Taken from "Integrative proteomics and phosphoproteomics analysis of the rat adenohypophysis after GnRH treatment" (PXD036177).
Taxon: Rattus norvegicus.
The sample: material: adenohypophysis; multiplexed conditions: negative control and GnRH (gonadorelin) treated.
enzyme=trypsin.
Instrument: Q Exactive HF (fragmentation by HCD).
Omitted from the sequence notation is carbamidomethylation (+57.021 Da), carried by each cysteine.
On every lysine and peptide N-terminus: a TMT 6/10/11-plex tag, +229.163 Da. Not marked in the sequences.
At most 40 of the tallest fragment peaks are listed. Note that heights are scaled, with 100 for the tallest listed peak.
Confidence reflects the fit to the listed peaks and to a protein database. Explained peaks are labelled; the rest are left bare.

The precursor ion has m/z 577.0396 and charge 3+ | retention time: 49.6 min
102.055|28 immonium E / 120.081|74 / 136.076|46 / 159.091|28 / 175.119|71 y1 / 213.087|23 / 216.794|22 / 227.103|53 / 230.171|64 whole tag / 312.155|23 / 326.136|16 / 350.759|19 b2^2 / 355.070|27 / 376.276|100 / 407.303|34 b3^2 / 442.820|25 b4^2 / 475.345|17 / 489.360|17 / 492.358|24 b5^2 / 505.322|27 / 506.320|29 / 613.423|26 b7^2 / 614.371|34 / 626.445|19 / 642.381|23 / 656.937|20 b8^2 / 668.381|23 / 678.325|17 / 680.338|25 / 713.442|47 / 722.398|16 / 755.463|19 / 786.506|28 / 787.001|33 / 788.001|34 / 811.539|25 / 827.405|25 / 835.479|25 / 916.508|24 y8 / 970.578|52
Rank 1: KLIAVLESIER
Posterior probability: 99%
Alternatives: none in contention
Modified residues: only the fixed ones; Elemental formula: C73[13C]8H143N17[15N]2O21; Calculated monoisotopic mass: 1728.0915 Da; Precursor mass error: +3.2 ppm; Intensity explained: 26%; Cleavages seen: 7 of 10; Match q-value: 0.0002; Protein: E3 ubiquitin-protein ligase (Hectd1, D3ZLS5); Protein's organism: Rattus norvegicus; Measured neutral mass: 1728.097 Da; Stretches of unproven order: K1-L2, L6-E7, I9-E10